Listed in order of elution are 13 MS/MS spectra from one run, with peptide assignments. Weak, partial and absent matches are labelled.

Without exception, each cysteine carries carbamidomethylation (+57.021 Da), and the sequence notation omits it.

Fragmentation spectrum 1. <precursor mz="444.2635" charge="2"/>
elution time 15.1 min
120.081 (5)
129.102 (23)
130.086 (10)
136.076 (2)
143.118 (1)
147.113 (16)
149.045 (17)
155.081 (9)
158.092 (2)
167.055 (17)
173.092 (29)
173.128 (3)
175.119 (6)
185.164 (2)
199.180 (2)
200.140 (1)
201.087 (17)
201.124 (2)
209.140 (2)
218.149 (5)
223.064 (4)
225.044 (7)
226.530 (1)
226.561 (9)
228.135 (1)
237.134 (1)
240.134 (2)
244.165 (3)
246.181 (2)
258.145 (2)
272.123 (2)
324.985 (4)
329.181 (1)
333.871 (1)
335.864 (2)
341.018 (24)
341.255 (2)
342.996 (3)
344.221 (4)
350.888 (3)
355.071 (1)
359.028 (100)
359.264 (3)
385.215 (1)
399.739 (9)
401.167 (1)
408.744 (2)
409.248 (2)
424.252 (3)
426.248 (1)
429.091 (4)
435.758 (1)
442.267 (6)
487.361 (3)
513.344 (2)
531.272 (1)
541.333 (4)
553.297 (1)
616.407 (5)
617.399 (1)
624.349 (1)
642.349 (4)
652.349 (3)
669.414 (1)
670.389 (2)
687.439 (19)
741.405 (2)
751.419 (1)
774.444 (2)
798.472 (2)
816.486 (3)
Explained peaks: y(1)-H2O+ 129.102; y(1)-NH3+ 130.086; y(1)+ 147.113; a(2)+ 173.092; b(2)+ 201.087; y(2)+ 246.181; b(3)+ 272.123; int. AEK 329.181; y(3)-H2O+ 341.255; y(6)++ 344.221; y(3)+ 359.264; y(7)-H2O++ 399.739; b(4)+ 401.167; y(7)++ 408.744; y(7)++ iso1 409.248; int. AEKL 442.267; y(4)+ 487.361; y(5)+ 616.407; b(6)+ 642.349; y(6)+ 687.439; y(7)-H2O+ 798.472; y(7)+ 816.486
Peptide call: AEAEKLVK (prob. 99%)
From protein: M42 family peptidase (CBS1_04250, A0ABX5QRI4)

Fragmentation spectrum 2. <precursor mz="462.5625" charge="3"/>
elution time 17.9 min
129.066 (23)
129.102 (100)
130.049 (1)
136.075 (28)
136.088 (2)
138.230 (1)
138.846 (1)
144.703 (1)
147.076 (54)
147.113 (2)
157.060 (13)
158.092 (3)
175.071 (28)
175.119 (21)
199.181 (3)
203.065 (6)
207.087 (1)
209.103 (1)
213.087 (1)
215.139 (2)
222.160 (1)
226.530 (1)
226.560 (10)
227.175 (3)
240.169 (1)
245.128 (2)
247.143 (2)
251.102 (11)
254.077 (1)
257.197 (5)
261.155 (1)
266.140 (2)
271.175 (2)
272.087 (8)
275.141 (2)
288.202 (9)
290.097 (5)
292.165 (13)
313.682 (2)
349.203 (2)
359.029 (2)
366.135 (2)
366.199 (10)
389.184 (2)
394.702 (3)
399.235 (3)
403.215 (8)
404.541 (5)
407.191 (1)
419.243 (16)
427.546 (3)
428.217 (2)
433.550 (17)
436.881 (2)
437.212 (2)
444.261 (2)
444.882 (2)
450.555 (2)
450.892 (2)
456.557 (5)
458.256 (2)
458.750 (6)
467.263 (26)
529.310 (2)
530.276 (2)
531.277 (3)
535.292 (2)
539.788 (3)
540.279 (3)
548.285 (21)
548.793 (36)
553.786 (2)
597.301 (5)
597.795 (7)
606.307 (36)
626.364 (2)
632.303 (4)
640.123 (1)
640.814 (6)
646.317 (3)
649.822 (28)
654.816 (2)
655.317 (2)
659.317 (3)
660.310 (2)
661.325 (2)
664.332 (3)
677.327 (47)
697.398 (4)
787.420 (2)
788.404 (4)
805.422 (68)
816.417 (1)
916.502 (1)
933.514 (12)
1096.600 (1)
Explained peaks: immonium Y 136.075; a(2)+ 147.076; b(2)-H2O+ 157.060; y(1)-NH3+ 158.092; b(2)+ 175.071; y(1)+ 175.119; int. SD 203.065; int. KK 257.197; y(2)-NH3+ 271.175; b(3)-H2O+ 272.087; y(2)+ 288.202; b(3)+ 290.097; int. YK 292.165; y(8)+++ 366.199; y(6)-NH3++ 394.702; y(6)++ 403.215; y(9)+++ 404.541; int. DYK 407.191; y(3)+ 419.243; y(10)+++ 433.550; p-H2O+++ 456.557; y(7)-H2O++ 458.256; y(7)-NH3++ 458.750; y(7)++ 467.263; y(4)-H2O+ 530.276; y(8)-H2O++ 539.788; y(8)-NH3++ 540.279; y(4)+ 548.285; y(8)++ 548.793; y(9)-H2O++ 597.301; y(9)-NH3++ 597.795; y(9)++ 606.307; y(10)-H2O++ 640.814; y(10)++ 649.822; y(5)-H2O+ 659.317; y(5)+ 677.327; y(6)+ 805.422; y(7)+ 933.514
Peptide call: SSDYKKEEMLR (prob. 99%)
From protein: Peptidase M55 (CBS1_07985, A0ABX5QTF9)

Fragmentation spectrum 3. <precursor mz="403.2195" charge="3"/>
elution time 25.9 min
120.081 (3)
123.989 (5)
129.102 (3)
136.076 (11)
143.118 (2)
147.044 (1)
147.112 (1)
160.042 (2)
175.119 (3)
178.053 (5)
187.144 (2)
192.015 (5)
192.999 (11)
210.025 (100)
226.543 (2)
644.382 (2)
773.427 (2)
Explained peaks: immonium Y 136.076; y(1)+ 175.119; y(5)+ 644.382; y(6)+ 773.427
Peptide call: YGTLENLNKR (prob. 90%)
From protein: Beta-galactosidase (CBS1_01795, A0AAE6CD26)

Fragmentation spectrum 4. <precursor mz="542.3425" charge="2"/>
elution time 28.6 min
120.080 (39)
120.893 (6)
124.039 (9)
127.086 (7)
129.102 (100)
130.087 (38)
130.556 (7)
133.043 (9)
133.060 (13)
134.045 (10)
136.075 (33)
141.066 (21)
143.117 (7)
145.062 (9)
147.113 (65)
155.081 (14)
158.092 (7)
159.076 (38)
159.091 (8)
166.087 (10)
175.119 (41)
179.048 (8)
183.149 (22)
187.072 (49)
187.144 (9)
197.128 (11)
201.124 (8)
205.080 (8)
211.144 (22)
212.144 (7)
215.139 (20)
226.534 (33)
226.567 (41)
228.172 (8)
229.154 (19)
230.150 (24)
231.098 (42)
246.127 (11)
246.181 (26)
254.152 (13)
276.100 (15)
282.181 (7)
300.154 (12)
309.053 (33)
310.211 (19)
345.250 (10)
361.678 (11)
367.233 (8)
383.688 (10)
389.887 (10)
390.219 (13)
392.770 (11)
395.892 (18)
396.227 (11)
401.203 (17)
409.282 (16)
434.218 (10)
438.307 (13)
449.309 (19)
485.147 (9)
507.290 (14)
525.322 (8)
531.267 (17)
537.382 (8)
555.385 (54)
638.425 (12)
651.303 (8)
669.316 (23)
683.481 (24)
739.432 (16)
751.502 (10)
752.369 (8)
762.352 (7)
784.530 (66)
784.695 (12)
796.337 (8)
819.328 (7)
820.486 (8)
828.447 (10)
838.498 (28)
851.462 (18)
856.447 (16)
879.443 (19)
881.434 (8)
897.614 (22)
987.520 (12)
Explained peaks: y(1)-H2O+ 129.102; y(1)-NH3+ 130.087; y(1)+ 147.113; a(2)+ 159.076; b(2)+ 187.072; y(2)-H2O+ 228.172; y(2)-NH3+ 229.154; y(2)+ 246.181; b(3)+ 300.154; int. PLV 310.211; y(3)+ 345.250; y(7)++ 392.770; b(4)+ 401.203; int. PLVV 409.282; int. KPLV 438.307; y(8)++ 449.309; y(5)+ 555.385; y(6)+ 683.481; b(7)+ 739.432; y(7)+ 784.530; b(8)-H2O+ 820.486; b(8)+ 838.498; y(8)+ 897.614
Peptide call: GEITKPLVVK (prob. 99%)
From protein: Large ribosomal subunit protein uL15 (rplO, A0ABX5QRM7)

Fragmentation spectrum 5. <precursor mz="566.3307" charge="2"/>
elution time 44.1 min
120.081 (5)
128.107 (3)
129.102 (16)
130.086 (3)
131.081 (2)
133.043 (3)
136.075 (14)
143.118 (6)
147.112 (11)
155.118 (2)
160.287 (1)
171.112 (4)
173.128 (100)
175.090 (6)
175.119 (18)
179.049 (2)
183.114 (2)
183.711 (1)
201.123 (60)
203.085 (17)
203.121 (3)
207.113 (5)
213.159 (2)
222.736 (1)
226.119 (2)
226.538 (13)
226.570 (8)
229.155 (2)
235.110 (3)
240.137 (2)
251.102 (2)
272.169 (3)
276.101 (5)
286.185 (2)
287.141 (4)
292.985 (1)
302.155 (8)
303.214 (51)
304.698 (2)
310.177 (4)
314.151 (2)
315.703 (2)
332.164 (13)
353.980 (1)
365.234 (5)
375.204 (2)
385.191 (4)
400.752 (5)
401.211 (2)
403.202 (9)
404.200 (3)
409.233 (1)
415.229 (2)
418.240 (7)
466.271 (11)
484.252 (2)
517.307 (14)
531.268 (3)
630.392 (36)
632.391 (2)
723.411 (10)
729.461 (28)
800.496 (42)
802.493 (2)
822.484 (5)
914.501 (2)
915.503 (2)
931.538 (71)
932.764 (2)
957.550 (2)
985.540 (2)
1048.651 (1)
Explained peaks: int. AV-CO 143.118; int. AV 171.112; a(2)+ 173.128; int. MA-CO 175.090; y(1)+ 175.119; b(2)-H2O+ 183.114; b(2)+ 201.123; int. MA 203.085; int. VL 213.159; y(2)-NH3+ 286.185; int. VMA 302.155; y(2)+ 303.214; b(3)-H2O+ 314.151; y(5)++ 315.703; b(3)+ 332.164; y(6)++ 365.234; a(4)+ 375.204; b(4)-H2O+ 385.191; y(7)++ 400.752; y(3)-NH3+ 401.211; b(4)+ 403.202; y(3)+ 418.240; y(8)++ 466.271; y(4)+ 517.307; y(5)+ 630.392; y(6)+ 729.461; y(7)+ 800.496; y(8)+ 931.538; b(9)+ 957.550
Peptide call: TVMAVLVDKR (prob. 99%)
From protein: Iron-only hydrogenase system regulator (CBS1_09575, A0ABX5QU34)

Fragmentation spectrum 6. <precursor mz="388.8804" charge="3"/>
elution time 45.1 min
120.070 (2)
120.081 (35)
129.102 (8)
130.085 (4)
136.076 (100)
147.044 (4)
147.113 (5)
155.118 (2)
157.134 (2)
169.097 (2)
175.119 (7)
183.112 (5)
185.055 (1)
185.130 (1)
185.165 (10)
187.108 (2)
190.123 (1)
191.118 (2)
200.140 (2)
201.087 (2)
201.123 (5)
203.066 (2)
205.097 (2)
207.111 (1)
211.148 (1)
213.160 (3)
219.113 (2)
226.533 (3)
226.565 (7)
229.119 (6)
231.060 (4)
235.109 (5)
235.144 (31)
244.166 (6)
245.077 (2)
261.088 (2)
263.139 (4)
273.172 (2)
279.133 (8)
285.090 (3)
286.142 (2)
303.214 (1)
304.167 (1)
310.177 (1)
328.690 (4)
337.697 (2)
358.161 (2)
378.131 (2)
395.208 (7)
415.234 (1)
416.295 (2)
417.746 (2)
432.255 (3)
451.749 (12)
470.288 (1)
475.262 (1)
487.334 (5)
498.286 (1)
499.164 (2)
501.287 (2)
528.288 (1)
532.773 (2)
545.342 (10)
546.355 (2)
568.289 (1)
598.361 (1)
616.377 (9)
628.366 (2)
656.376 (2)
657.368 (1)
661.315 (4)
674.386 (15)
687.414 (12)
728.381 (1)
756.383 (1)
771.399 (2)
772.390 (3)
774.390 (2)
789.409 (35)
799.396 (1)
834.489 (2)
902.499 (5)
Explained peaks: y(1)-H2O+ 129.102; y(1)-NH3+ 130.085; immonium Y 136.076; y(1)+ 147.113; int. VL-CO 185.165; int. LD-CO 201.123; int. VL 213.160; int. LD 229.119; a(2)+ 235.144; int. DE 245.077; b(2)+ 263.139; y(4)++ 273.172; y(5)-H2O++ 328.690; y(5)++ 337.697; int. LDE 358.161; y(6)++ 395.208; y(3)-NH3+ 415.234; y(3)+ 432.255; y(7)++ 451.749; y(8)++ 501.287; y(4)+ 545.342; y(5)-H2O+ 656.376; y(5)-NH3+ 657.368; y(5)+ 674.386; y(6)-H2O+ 771.399; y(6)-NH3+ 772.390; y(6)+ 789.409; y(7)+ 902.499
Peptide call: YVLDELREK (prob. 99%)
From protein: Amidohydrolase (CBS1_01165, A0ABX5QUK1)

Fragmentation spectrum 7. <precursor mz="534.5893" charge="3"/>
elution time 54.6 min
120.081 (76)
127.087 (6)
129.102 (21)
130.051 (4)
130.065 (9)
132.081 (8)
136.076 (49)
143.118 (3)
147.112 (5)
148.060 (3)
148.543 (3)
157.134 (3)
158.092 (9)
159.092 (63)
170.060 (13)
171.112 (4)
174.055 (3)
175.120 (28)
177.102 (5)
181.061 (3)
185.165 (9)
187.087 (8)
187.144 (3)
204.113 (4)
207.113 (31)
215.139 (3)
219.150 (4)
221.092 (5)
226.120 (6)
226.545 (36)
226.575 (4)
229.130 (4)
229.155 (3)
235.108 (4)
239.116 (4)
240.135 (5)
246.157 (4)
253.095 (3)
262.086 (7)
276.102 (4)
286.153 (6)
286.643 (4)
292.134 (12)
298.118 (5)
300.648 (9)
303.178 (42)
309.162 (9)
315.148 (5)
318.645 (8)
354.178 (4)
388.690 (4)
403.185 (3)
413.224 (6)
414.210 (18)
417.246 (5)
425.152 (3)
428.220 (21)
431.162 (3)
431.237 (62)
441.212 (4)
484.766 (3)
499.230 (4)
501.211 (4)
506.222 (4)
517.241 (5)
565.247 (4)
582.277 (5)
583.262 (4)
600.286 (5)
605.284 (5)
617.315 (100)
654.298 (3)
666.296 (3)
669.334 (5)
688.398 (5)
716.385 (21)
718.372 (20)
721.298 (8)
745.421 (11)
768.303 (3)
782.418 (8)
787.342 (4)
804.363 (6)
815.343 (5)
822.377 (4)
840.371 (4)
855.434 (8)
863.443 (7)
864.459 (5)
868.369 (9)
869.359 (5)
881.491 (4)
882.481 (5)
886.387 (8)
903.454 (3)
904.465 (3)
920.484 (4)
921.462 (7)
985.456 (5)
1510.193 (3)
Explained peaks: immonium F 120.081; immonium Y 136.076; y(1)-NH3+ 158.092; immonium W 159.092; y(1)+ 175.120; int. YG 221.092; y(2)-NH3+ 229.130; b(2)-H2O+ 240.135; y(2)+ 246.157; int. NM[Oxidation] 262.086; y(3)-NH3+ 286.153; y(5)-NH3++ 300.648; y(3)+ 303.178; y(5)++ 309.162; int. WQ 315.148; b(3)-H2O+ 354.178; y(4)-H2O+ 413.224; y(4)-NH3+ 414.210; int. NM[Oxidation]Y 425.152; y(4)+ 431.237; b(4)-H2O+ 501.211; y(5)-NH3+ 600.286; y(5)+ 617.315; y(6)+ 716.385; b(6)-H2O+ 721.298; b(7)-CH4SO+ 822.377; y(7)+ 863.443; b(7)-H2O+ 868.369; b(7)-NH3+ 869.359; b(7)+ 886.387; y(8)-NH3+ 903.454; y(8)-NH3+ iso1 904.465; y(8)+ 920.484; b(8)+ 985.456
Peptide call: EKNM[Oxidation]YGFVWQGAR (prob. 99%)
From protein: ABC transporter substrate-binding protein (CBS1_00235, A0ABX5QVM0)

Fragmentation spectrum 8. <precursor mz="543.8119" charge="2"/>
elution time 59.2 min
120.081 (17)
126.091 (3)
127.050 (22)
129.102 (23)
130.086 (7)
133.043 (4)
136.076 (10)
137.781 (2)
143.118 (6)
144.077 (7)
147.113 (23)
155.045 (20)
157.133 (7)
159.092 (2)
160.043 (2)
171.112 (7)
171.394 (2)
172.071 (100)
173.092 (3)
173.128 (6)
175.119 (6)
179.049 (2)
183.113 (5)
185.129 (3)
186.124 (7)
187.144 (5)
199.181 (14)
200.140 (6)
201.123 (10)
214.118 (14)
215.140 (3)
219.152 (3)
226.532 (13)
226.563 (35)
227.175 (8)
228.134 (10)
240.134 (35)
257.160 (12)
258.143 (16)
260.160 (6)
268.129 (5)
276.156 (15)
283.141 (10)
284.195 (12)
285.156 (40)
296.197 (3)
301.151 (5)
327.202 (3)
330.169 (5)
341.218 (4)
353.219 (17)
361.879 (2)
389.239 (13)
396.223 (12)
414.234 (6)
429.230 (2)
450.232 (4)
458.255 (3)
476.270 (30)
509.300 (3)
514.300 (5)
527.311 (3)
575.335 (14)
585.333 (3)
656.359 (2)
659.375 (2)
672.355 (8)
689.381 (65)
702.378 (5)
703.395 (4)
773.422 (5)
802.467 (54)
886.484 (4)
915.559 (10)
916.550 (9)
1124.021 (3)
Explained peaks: y(1)-H2O+ 129.102; y(1)-NH3+ 130.086; a(2)+ 144.077; y(1)+ 147.113; b(2)-NH3+ 155.045; b(2)+ 172.071; int. SI-CO 173.128; int. SI-H2O 183.113; int. NV-CO 186.124; int. LL-CO 199.181; int. NL-CO 200.140; int. SI 201.123; int. NV 214.118; int. LL 227.175; int. NL 228.134; a(3)+ 257.160; y(2)-H2O+ 258.143; b(3)-NH3+ 268.129; y(2)+ 276.156; int. NVS-H2O 283.141; b(3)+ 285.156; int. NVS 301.151; int. LNV 327.202; int. NLL 341.218; y(3)+ 389.239; int. LNVS 414.234; y(4)+ 476.270; y(5)+ 575.335; y(6)-NH3+ 672.355; y(6)+ 689.381; y(7)+ 802.467
Peptide call: GNLLNVSIEK (prob. 99%)
From protein: Glycoside hydrolase family 65 protein (CBS1_05475, A0AAE5XAZ7)

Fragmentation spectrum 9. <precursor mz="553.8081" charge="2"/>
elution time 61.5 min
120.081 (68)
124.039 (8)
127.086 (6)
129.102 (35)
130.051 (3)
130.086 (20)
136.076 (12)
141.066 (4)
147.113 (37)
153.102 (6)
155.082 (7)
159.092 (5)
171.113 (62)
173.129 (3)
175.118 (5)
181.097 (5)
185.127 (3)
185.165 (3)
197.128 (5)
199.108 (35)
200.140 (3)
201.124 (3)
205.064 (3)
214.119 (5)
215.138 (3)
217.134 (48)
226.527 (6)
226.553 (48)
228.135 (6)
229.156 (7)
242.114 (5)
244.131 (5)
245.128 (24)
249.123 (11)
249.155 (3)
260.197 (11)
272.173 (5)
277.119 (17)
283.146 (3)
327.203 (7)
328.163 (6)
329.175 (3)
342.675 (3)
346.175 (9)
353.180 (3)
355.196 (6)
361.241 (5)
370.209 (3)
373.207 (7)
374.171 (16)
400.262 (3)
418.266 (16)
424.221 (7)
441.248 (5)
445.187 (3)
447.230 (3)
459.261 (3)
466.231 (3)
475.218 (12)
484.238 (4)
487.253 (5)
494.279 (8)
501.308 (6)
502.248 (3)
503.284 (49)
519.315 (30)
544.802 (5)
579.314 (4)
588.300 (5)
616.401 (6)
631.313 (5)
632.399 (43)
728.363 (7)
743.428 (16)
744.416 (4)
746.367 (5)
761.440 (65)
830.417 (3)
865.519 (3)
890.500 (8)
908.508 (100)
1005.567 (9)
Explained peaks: immonium F 120.081; y(1)-H2O+ 129.102; y(1)-NH3+ 130.086; y(1)+ 147.113; a(2)+ 171.113; b(2)-H2O+ 181.097; int. IT-H2O 197.128; b(2)+ 199.108; int. IT 215.138; int. PF-CO 217.134; int. PF 245.128; int. FE-CO 249.123; y(2)+ 260.197; int. FE 277.119; b(3)-H2O+ 328.163; b(3)+ 346.175; y(3)+ 361.241; int. ITGT 373.207; int. PFE 374.171; y(4)+ 418.266; b(4)+ 475.218; int. PFEI 487.253; y(9)-H2O++ 494.279; y(5)-H2O+ 501.308; y(9)++ 503.284; y(5)+ 519.315; p-H2O++ 544.802; b(5)+ 588.300; y(6)+ 632.399; b(7)-H2O+ 728.363; y(7)-H2O+ 743.428; y(7)-NH3+ 744.416; b(7)+ 746.367; y(7)+ 761.440; y(8)-H2O+ 890.500; y(8)+ 908.508; y(9)+ 1005.567
Peptide call: TPFEITGTIK (prob. 99%)
From protein: Copper amine oxidase N-terminal domain-containing protein (CBS1_02210, A0ABX5QQH7)

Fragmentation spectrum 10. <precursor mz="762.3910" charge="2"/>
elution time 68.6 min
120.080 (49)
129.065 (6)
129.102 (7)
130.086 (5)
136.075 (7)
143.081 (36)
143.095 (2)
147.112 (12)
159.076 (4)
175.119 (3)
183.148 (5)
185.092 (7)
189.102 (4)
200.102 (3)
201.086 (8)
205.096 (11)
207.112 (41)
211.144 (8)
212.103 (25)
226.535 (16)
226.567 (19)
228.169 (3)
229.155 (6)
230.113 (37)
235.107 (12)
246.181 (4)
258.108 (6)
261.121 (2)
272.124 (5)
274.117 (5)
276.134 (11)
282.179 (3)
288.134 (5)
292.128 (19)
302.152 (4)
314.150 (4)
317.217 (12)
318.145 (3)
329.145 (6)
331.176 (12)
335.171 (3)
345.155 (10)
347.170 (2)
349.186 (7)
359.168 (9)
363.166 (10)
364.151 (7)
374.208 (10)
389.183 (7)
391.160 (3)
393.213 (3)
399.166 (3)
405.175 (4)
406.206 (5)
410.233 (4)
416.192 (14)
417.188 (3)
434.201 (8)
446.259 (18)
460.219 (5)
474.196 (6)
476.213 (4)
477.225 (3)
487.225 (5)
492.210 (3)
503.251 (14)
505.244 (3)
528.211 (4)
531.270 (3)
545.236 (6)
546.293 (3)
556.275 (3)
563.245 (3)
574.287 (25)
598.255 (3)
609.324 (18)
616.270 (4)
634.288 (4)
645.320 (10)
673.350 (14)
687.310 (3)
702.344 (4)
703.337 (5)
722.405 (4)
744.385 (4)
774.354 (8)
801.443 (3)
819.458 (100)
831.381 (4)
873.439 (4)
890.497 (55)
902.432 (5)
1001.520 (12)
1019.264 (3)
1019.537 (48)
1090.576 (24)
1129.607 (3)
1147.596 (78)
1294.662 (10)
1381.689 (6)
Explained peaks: immonium F 120.080; int. GA 129.065; y(1)-H2O+ 129.102; y(1)-NH3+ 130.086; immonium Y 136.075; b(2)+ 143.081; y(1)+ 147.112; int. AS 159.076; int. PL-CO 183.148; int. AE 201.086; int. FG 205.096; int. SF-CO 207.112; int. PL 211.144; b(3)-H2O+ 212.103; y(2)-H2O+ 228.169; y(2)-NH3+ 229.155; b(3)+ 230.113; int. SF 235.107; y(2)+ 246.181; int. GAE 258.108; int. AEA 272.124; int. SFG-H2O 274.117; int. FGA 276.134; int. APL 282.179; int. SFG 292.128; y(3)+ 317.217; int. GAEA 329.145; b(4)-H2O+ 359.168; int. ASFG 363.166; int. YEA 364.151; int. PLY 374.208; int. FGAE 405.175; a(5)+ 406.206; y(7)++ 410.233; b(5)-H2O+ 416.192; b(5)+ 434.201; y(4)+ 446.259; b(6)-H2O+ 487.225; int. PLYE 503.251; b(6)+ 505.244; int. PLYEA 574.287; y(5)+ 609.324; b(7)-H2O+ 616.270; b(7)+ 634.288; int. PLYEAV 673.350; b(8)-H2O+ 687.310; y(6)+ 722.405; y(7)-H2O+ 801.443; y(7)+ 819.458; y(8)+ 890.497; y(9)-H2O+ 1001.520; y(9)+ 1019.537; y(10)+ 1090.576; y(11)+ 1147.596; y(12)+ 1294.662; y(13)+ 1381.689
Peptide call: AASFGAEAPLYEAVK (prob. 99%)
From protein: Pyruvate synthase subunit PorA (porA, A0ABX5QS07)

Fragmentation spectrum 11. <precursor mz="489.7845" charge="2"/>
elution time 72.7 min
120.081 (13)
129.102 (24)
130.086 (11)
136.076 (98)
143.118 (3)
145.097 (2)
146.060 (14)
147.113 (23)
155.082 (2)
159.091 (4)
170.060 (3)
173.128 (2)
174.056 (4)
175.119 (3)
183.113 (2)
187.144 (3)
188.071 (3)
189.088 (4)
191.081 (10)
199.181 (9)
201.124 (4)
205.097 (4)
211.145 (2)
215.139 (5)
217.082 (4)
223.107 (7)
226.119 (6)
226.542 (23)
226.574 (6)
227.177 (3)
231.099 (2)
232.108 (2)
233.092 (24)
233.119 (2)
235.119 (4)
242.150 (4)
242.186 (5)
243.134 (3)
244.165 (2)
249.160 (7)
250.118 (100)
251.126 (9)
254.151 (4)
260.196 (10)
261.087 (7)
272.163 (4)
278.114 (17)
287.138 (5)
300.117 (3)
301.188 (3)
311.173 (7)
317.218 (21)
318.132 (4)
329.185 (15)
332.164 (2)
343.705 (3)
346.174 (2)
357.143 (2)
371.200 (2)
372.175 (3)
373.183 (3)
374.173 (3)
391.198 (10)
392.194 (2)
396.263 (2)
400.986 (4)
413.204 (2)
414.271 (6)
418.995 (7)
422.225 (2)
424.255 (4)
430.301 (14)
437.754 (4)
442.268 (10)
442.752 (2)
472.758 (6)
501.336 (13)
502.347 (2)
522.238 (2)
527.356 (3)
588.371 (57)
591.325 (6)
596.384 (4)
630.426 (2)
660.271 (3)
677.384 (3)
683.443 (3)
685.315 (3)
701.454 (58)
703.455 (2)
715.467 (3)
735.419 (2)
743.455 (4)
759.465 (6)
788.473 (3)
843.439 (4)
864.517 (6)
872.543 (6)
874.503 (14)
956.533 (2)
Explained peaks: y(1)-H2O+ 129.102; y(1)-NH3+ 130.086; immonium Y 136.076; y(1)+ 147.113; int. LS-CO 173.128; int. LS-H2O 183.113; int. LS 201.124; int. ALG 242.150; y(2)-H2O+ 242.186; a(2)+ 250.118; int. LSA-H2O 254.151; y(2)+ 260.196; b(2)-NH3+ 261.087; int. LSA 272.163; b(2)+ 278.114; y(3)+ 317.218; b(3)-H2O+ 373.183; b(3)-NH3+ 374.173; b(3)+ 391.198; y(4)+ 430.301; y(5)+ 501.336; y(6)+ 588.371; y(7)-H2O+ 683.443; y(7)+ 701.454; y(8)+ 864.517
Peptide call: NYLSALGIK (prob. 50%); alternatively NYLSAIGIK (prob. 50%)
I/L variants: identical fragment masses.

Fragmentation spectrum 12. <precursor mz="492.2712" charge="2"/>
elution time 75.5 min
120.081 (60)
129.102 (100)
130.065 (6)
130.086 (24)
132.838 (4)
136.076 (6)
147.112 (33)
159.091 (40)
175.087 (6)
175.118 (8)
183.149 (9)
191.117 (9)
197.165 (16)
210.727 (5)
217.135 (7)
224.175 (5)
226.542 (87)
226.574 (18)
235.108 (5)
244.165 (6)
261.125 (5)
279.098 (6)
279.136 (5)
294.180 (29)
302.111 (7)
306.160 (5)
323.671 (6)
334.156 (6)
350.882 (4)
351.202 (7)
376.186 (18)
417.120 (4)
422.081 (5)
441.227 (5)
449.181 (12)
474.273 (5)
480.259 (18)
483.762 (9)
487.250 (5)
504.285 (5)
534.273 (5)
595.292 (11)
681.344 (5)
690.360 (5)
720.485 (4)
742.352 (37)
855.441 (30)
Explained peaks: immonium F 120.081; y(1)-H2O+ 129.102; y(1)-NH3+ 130.086; y(1)+ 147.112; immonium W 159.091; b(2)-H2O+ 224.175; y(2)+ 294.180; int. DW 302.111; int. WF-CO 306.160; int. WF 334.156; int. LFD 376.186; int. FDW 449.181; y(3)+ 480.259; p-NH3++ 483.762; b(4)-NH3+ 487.250; b(4)+ 504.285; y(4)+ 595.292; b(5)+ 690.360; y(5)+ 742.352; y(6)+ 855.441
Peptide call: KLFDWFK (prob. 99%)
From protein: MBL fold metallo-hydrolase (CBS1_00610, A0ABX5QPN6)

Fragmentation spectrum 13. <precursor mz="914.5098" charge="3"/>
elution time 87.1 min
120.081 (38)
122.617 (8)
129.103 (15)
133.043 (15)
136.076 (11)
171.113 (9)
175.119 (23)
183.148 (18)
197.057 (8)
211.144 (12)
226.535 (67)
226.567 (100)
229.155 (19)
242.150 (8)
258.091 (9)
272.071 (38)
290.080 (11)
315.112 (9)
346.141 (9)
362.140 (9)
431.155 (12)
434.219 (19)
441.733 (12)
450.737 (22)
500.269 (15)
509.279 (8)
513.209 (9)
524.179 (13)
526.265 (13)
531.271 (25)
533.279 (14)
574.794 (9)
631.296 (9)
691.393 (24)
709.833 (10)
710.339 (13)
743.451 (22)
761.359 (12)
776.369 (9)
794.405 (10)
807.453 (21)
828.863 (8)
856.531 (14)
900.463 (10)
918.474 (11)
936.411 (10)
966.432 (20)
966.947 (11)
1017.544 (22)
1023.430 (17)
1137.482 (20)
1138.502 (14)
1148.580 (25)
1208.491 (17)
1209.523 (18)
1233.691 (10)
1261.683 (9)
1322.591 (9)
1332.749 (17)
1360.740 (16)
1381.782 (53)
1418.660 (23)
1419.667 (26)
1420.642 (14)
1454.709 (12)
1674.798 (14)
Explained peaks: immonium F 120.081; y(1)-H2O+ 129.103; int. GAI 242.150; b(9)-H2O++ 450.737; b(10)-H2O++ 500.269; b(10)++ 509.279; int. PGSANV 526.265; b(11)++ 574.794; y(15)++ 691.393; y(8)+ 743.451; y(9)+ 856.531; b(9)-H2O+ 900.463; b(9)+ 918.474; b(10)+ 1017.544; b(11)+ 1148.580; b(12)+ 1261.683; a(13)+ 1332.749; b(13)+ 1360.740; y(15)+ 1381.782
Peptide call: RALNGGFTTVMIVPGSANVIGGQGAILK (prob. 90%)
From protein: Amidohydrolase (CBS1_09760, A0ABX5QU55)

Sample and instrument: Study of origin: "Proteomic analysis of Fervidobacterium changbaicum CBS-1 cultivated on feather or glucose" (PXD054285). The sample was taken from Fervidobacterium changbaicum. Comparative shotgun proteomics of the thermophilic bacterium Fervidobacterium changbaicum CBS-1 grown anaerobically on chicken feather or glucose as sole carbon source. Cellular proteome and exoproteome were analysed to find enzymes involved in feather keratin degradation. Recorded for this sample: strain: CBS-1; genome: CP026721. Digest: trypsin. Tandem mass spectra were obtained on Orbitrap Exploris 480.